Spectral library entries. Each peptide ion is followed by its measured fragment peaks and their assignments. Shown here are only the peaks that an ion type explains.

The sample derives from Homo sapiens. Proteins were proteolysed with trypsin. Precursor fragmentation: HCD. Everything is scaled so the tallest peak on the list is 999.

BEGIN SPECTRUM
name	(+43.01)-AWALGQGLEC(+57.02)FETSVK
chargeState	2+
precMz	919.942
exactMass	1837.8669
Mass,intensity,Ion
129.103,40,y1-H2O
147.113,77,y1
157.134,52,int AL-CO
159.092,545,immonium W
185.129,47,int AL
186.088,41,int GQ
230.129,55,int WA-CO
243.109,70,int GQG
258.124,261,int WA
277.118,42,int FE
301.130,999,b2
308.107,34,int C(+57.02)F
333.213,73,y3
344.173,39,a3
372.167,988,b3
434.261,154,y4
437.150,72,int EC(+57.02)F
485.251,71,b4
563.306,89,y5
710.373,76,y6
727.355,57,b7
870.401,152,y7
999.448,127,y8
1112.530,58,y9
1151.544,39,y10-H2O
1169.552,242,y10
1279.603,36,y11-H2O
1280.587,55,y11-NH3
1354.630,249,y12
1467.723,48,y13
1468.734,49,y13 M+1
1538.765,35,y14
END SPECTRUM
Confidence in the match: confident

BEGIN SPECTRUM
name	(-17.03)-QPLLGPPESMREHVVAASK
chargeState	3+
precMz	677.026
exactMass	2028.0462
Mass,intensity,Ion
147.113,371,y1
155.081,215,int GP
181.097,270,a2
199.181,492,int LL-CO
209.092,372,b2
227.176,182,int LL
234.145,409,y2
294.182,853,a3
305.182,297,y3
322.177,218,b3
376.220,491,y4
407.266,553,a4
435.261,238,b4
475.290,298,y5
492.282,206,b5
720.867,215,y13²⁺
721.369,257,y13²⁺ M+1
769.394,586,y14²⁺
797.905,999,y15²⁺
854.441,135,y16²⁺
1440.729,189,y13
END SPECTRUM
Confidence in the match: confident

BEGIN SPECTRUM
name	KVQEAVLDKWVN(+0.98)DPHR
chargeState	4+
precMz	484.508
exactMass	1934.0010
Mass,intensity,Ion
156.593,40,y2²⁺
157.108,31,y1-H2O
159.092,96,immonium W
175.119,424,y1
205.119,999,y3²⁺
235.119,134,int PH
244.130,45,int DK
258.108,82,int QE
294.168,79,y2-H2O
312.177,543,y2
329.145,39,int QEA
409.230,770,y3
428.212,40,int VQEA
467.259,34,b4-H2O
524.259,100,y4
539.288,32,b5-NH3
543.292,35,int LDKW
556.310,153,b5
655.382,167,b6
738.354,125,y6
768.462,41,b7
924.430,131,y7
END SPECTRUM
Confidence in the match: confident

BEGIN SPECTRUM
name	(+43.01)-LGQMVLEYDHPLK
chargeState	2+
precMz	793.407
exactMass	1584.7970
Mass,intensity,Ion
129.102,605,a1
147.113,189,y1
157.097,571,b1
183.149,115,int PL-CO
186.087,417,int GQ
211.144,91,int PL
214.119,136,b2
235.119,173,int HP
260.197,102,y2
317.127,280,int GQM
325.151,187,b3-NH3
342.177,999,b3
357.249,691,y3
416.156,163,int YDH
473.217,445,b4
476.297,294,y4-H2O
494.308,450,y4
545.198,125,int EYDH
609.333,104,y5
772.398,215,y6
901.442,308,y7
996.515,80,y8-H2O
1014.525,759,y8
1113.591,349,y9
1244.630,205,y10
1429.718,89,y12
END SPECTRUM
Confidence in the match: confident